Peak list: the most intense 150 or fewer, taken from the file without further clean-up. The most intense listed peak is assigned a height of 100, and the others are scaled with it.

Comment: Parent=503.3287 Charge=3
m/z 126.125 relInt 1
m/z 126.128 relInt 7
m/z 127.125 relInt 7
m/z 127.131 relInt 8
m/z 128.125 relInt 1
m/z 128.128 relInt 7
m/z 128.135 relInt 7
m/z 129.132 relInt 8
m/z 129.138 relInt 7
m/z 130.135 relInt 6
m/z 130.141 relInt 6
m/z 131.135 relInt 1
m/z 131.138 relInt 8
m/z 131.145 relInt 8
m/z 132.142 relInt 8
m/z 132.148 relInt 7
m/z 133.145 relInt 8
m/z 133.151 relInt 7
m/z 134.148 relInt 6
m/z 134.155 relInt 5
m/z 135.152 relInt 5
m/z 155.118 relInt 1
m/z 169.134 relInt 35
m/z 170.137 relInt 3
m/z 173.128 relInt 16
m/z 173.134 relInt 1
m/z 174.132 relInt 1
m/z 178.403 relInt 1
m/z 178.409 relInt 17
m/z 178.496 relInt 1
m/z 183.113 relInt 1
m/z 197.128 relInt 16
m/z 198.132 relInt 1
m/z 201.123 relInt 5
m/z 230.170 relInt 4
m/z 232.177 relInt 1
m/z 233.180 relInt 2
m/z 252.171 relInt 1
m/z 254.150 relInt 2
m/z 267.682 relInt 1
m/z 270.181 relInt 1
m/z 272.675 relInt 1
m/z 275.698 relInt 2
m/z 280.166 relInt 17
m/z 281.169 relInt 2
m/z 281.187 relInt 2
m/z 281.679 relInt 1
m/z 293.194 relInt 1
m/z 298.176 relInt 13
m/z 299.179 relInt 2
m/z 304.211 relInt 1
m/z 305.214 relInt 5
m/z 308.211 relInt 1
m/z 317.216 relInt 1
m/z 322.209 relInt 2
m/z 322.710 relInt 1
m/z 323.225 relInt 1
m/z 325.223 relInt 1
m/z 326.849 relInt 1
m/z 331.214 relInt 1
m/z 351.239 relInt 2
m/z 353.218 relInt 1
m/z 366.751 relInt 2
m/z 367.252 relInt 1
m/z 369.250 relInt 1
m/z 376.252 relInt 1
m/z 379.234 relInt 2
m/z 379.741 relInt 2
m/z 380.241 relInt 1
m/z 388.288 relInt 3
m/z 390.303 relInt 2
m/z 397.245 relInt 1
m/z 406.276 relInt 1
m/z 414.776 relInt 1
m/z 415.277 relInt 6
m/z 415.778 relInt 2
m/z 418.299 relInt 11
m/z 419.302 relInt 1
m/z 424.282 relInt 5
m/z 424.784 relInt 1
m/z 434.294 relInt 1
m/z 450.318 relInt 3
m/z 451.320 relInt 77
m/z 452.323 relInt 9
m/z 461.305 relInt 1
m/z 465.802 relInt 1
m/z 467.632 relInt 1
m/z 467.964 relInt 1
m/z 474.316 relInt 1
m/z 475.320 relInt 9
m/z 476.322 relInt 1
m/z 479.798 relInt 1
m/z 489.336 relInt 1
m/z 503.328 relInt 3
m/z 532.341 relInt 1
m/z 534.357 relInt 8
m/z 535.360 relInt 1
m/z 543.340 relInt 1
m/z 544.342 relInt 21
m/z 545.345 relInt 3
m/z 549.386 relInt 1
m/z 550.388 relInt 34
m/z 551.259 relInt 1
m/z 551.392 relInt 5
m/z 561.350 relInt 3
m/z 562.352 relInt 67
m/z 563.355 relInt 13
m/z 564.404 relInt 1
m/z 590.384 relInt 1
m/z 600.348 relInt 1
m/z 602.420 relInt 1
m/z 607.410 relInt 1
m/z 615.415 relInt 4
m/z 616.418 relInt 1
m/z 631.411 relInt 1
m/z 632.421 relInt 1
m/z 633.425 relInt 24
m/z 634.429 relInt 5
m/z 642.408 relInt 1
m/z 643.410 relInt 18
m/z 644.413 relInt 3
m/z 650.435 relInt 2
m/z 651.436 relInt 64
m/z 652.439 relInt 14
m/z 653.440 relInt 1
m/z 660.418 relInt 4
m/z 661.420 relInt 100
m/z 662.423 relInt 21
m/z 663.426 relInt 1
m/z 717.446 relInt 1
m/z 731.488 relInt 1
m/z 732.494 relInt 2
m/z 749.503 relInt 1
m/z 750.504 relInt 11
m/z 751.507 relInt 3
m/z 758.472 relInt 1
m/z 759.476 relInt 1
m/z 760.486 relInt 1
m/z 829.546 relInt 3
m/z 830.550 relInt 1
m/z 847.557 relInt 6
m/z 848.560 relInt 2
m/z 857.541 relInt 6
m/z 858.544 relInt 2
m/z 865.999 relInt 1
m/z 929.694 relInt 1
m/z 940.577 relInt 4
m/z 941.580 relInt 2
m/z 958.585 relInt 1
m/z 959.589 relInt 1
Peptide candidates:
#1 [TMTpro]-LGSVPVTVK[TMTpro] - very high, 99%
Calculated monoisotopic mass: 1506.9631 Da
Share of listed intensity explained: 90%
Bonds covered: 8 of 8
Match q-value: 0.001
Taxon: Homo sapiens
Observed mass: 1506.964 Da
Order not shown by the fragments: none
Explained peaks: 451.320 [y(1)] | 550.388 [y(2)] | 275.698 [y(2)(2+)] | 651.436 [y(3)] | 750.504 [y(4)] | 847.557 [y(5)] | 424.282 [y(5)(2+)] | 418.299 [b(1)] | 475.320 [b(2)] | 562.352 [b(3)] | 661.420 [b(4)] | 758.472 [b(5)] | 857.541 [b(6)] | 958.585 [b(7)] | 434.294 [y(1)-17] | 633.425 [y(3)-18] | 317.216 [y(3)-18(2+)] | 732.494 [y(4)-18] | 366.751 [y(4)-18(2+)] | 829.546 [y(5)-18] | 415.277 [y(5)-18(2+)] | 544.342 [b(3)-18] | 643.410 [b(4)-18] | 940.577 [b(7)-18] | 390.303 [a(1)] | 534.357 [a(3)] | 503.328 [precursor(3+)] | 169.134 [internal VP-28] | 173.128 [internal VT-28] | 183.113 [internal VT-18] | 197.128 [internal VP] | 201.123 [internal VT] | 280.166 [internal PVT-18] | 298.176 [internal PVT] | 397.245 [internal VPVT] | 305.214 [whole tag] | 126.125 [reporter] | 126.128 [reporter] | 127.125 [reporter] | 127.131 [reporter] | 128.125 [reporter] | 128.128 [reporter] | 128.135 [reporter] | 129.132 [reporter] | 129.138 [reporter] | 130.135 [reporter] | 130.141 [reporter] | 131.135 [reporter] | 131.138 [reporter] | 131.145 [reporter] | 132.142 [reporter] | 132.148 [reporter] | 133.145 [reporter] | 133.151 [reporter] | 134.148 [reporter] | 134.155 [reporter] | 135.152 [reporter] | 170.137 [internal VP-28 isotope] | 174.132 [internal VT-28 isotope] | 198.132 [internal VP isotope] | 281.169 [internal PVT-18 isotope] | 299.179 [internal PVT isotope] | 367.252 [y(4)-18(2+) isotope] | 415.778 [y(5)-18(2+) isotope] | 419.302 [b(1) isotope] | 424.784 [y(5)(2+) isotope] | 452.323 [y(1) isotope] | 476.322 [b(2) isotope] | 535.360 [a(3) isotope] | 545.345 [b(3)-18 isotope] | 551.392 [y(2) isotope] | 563.355 [b(3) isotope] | 634.429 [y(3)-18 isotope] | 644.413 [b(4)-18 isotope] | 652.439 [y(3) isotope] | 653.440 [y(3) 2nd isotope] | 662.423 [b(4) isotope] | 663.426 [b(4) 2nd isotope] | 751.507 [y(4) isotope] | 759.476 [b(5) isotope] | 830.550 [y(5)-18 isotope] | 848.560 [y(5) isotope] | 858.544 [b(6) isotope] | 941.580 [b(7)-18 isotope] | 959.589 [b(7) isotope]

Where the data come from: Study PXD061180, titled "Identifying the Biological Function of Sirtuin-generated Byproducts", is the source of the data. The sample derives from Homo sapiens. Sample details: strain: HCT116; material: cell lysate; extract: soluble fraction after 48-58 °C heat gradient; multiplexed treatments: water control, O-acetyl-ADP-ribose, ADP-ribose, nicotinamide, NAD, AMP (1 mM each). Digestion enzyme: trypsin. Run on Orbitrap Fusion Lumos, fragmented with HCD.